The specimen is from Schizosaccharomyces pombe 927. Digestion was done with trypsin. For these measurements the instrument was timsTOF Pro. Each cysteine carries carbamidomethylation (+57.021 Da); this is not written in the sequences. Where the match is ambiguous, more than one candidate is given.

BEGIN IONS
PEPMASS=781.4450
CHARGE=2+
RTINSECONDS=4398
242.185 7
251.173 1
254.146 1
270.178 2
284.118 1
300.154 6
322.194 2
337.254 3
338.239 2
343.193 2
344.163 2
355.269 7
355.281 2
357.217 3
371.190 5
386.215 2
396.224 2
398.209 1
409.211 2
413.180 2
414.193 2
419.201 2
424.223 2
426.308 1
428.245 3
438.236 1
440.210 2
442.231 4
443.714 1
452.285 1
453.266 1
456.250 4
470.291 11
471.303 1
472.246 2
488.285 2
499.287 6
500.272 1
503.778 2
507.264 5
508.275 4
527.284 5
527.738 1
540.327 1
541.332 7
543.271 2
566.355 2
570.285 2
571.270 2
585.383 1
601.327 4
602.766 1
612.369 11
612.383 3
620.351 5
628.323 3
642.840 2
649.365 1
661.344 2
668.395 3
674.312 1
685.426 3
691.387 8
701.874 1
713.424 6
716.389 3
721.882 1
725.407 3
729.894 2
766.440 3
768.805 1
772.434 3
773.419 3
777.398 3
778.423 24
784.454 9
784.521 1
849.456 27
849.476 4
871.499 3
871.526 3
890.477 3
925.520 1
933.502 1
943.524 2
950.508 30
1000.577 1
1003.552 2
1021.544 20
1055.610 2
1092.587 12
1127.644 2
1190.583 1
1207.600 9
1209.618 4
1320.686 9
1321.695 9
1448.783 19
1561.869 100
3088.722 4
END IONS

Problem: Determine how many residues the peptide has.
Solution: It contains 15 residues.

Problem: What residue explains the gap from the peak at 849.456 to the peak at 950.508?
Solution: The residue matching the gap of 101.052 is threonine (T), residue mass 101.048.

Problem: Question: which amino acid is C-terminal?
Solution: R = arginine.

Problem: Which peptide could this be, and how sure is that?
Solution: LKLDAATASAIANFR
Estimated probability: 0.99
Next best: none in contention

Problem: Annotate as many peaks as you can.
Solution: 242.19: b2, 300.15: int(LDA), 337.25: b3-H2O, 338.24: b3-NH3, 355.27: b3, 357.22: b7++, 371.19: int(LDAA), 419.20: y3-NH3, 452.29: b4-H2O, 453.27: b4-NH3, 470.29: b4, 507.26: y4, 541.33: b5, 612.37: b6, 620.35: y5, 685.43: a7, 691.39: y6, 713.42: b7, 716.39: y14-NH3++, 766.44: b8-H2O, 772.43: p-H2O++, 778.42: y7, 784.45: b8, 849.46: y8, 871.50: b9, 950.51: y9, 1021.54: y10, 1055.61: b11, 1092.59: y11, 1190.58: y12-NH3, 1207.60: y12, 1320.69: y13, 1321.70: y13 isotope, 1448.78: y14, 1561.87: p

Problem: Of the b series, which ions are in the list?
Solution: b2, b3, b4, b5, b6, b7, b8, b9 and b11.

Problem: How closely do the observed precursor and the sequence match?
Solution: Calculated m/z: 781.4385; error: +8.4 ppm.